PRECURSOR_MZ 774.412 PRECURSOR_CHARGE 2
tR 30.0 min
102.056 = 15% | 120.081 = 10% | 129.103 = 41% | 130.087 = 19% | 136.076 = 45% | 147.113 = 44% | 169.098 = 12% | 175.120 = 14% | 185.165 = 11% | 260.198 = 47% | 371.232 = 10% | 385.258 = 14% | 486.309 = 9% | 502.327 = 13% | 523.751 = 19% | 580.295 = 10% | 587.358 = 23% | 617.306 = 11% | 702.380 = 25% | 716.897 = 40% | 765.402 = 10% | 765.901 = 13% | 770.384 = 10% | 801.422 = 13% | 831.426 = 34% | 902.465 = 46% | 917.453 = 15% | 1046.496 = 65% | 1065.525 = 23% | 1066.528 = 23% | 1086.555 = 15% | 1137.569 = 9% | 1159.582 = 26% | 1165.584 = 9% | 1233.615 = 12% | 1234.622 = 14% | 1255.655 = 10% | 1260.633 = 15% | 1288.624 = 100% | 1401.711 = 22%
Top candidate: DAGLREGAFELEIK
Posterior probability: 0.99
Modified residues: none | Explained intensity: 59% | Neutral mass: 1546.809 Da
Peak annotations:
102.056 = 15% = immonium E | 120.081 = 10% = immonium F | 129.103 = 41% = y1-H2O | 130.087 = 19% = y1-NH3 | 136.076 = 45% = unassigned | 147.113 = 44% = y1 | 169.098 = 12% = unassigned | 175.120 = 14% = unassigned | 185.165 = 11% = unassigned | 260.198 = 47% = y2 | 371.232 = 10% = y3-H2O | 385.258 = 14% = unassigned | 486.309 = 9% = unassigned | 502.327 = 13% = y4 | 523.751 = 19% = b10^2+ | 580.295 = 10% = b11^2+ | 587.358 = 23% = unassigned | 617.306 = 11% = unassigned | 702.380 = 25% = unassigned | 716.897 = 40% = y13^2+ | 765.402 = 10% = precursor-H2O^2+ | 765.901 = 13% = precursor-NH3^2+ | 770.384 = 10% = b8 | 801.422 = 13% = unassigned | 831.426 = 34% = unassigned | 902.465 = 46% = unassigned | 917.453 = 15% = b9 | 1046.496 = 65% = b10 | 1065.525 = 23% = unassigned | 1066.528 = 23% = unassigned | 1086.555 = 15% = unassigned | 1137.569 = 9% = unassigned | 1159.582 = 26% = b11 | 1165.584 = 9% = unassigned | 1233.615 = 12% = unassigned | 1234.622 = 14% = unassigned | 1255.655 = 10% = unassigned | 1260.633 = 15% = a12 | 1288.624 = 100% = b12 | 1401.711 = 22% = b13
Likely co-fragmented peptide: EKVMEALVADPAYAEDTTPLR [z=3] - y1 at 175.120 | y3 at 385.258 | y4 at 486.309 | y5 at 587.358 | y6 at 702.380 | b7 at 801.422 | y7 at 831.426 | y8 at 902.465 | y9 at 1065.525 | b10 at 1086.555 | y11 at 1233.615

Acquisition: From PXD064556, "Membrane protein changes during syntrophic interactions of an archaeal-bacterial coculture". Species in the dataset: Nitratidesulfovibrio vulgaris str. Hildenborough and Methanococcus maripaludis S2. Sample conditions: material: whole cells; medium: CCMA medium, anaerobic, 37 °C; time: stationary phase. Digestion: trypsin. Mass spectrometer: Orbitrap Exploris 480. Fragmentation method: HCD.